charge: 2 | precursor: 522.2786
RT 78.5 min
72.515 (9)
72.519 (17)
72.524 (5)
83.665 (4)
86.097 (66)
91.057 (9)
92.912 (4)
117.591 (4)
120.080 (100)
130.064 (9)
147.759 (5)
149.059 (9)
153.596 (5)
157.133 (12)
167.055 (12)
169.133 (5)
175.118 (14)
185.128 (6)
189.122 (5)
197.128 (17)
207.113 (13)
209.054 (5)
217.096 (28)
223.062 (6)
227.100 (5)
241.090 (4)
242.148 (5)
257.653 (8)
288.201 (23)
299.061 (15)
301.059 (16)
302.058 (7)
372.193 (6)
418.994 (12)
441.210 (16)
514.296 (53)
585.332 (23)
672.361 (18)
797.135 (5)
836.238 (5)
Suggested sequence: [Gln->pyro-Glu]-QIFSAPELR
Estimated confidence: 0.99
Other candidates: nothing close
Theoretical neutral mass: 1042.5447 Da
Error: -2.0 ppm
Intensity explained: 61%
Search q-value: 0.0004
Protein match: 2-oxoadipate dioxygenase/decarboxylase (NITMOv2_4410, A0A0K2GIL1)
Protein's organism: Nitrospira moscoviensis
Observed mass: 1042.543 Da
Fragment matches: 120.08 = F immonium, 86.10 = L/I immonium, 514.30 = y4, 288.20 = y2, 585.33 = y5, 672.36 = y6, 197.13 = a2, 441.21 = b4-H2O, 175.12 = y1, 207.11 = b2-H2O, 257.65 = y4²⁺, 372.19 = b3, 227.10 = internal-PE

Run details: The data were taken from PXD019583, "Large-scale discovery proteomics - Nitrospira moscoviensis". The sample derives from Nitrospira moscoviensis. The sample: run type: fraction series; strain: M-1; genome: NZ_CP011801.1; material: cells; medium: NOB mineral salts medium with nitrite; setting: membrane bioreactor, steady state; extract: soluble protein fraction, high pH reversed-phase fractionated; fraction: high pH fraction 5. Proteolytic enzyme: trypsin. Instrument for these spectra: Q Exactive.